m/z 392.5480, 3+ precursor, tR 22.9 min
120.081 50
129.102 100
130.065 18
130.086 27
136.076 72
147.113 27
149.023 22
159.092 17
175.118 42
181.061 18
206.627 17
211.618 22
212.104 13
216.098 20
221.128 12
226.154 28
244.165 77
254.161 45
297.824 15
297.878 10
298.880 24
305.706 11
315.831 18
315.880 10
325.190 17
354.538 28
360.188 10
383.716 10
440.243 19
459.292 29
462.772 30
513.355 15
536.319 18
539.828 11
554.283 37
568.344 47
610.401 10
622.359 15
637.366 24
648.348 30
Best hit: RPWNYSKPK
Certainty: high
Alternatives: none close
Mods: none; Chemical formula: C55H82N16O13; Calculated mass: 1174.6247 Da; Precursor mass error: -2.2 ppm; Share of listed intensity explained: 49%; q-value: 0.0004; Source protein: Large ribosomal subunit protein mL44 (MRPL44, Q9H9J2); Taxon: Homo sapiens; Observed mass: 1174.622 Da; Order taken from the database: R1-P2, S6-K7
Assignments: 129.102 is y1-H2O, 244.165 is y2, 136.076 is immonium Y, 254.161 is b2, 554.283 is b4, 459.292 is y4, 226.154 is y2-H2O, 147.113 is y1, 130.086 is y1-NH3, 211.618 is b3-H2O++, 440.243 is b3, 159.092 is immonium W, 622.359 is y5, 360.188 is y6-NH3++

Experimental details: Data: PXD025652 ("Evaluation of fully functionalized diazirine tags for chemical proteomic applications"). Source organism: Homo sapiens. Digestion enzyme: trypsin. Data were collected with HCD fragmentation on Orbitrap Fusion Lumos.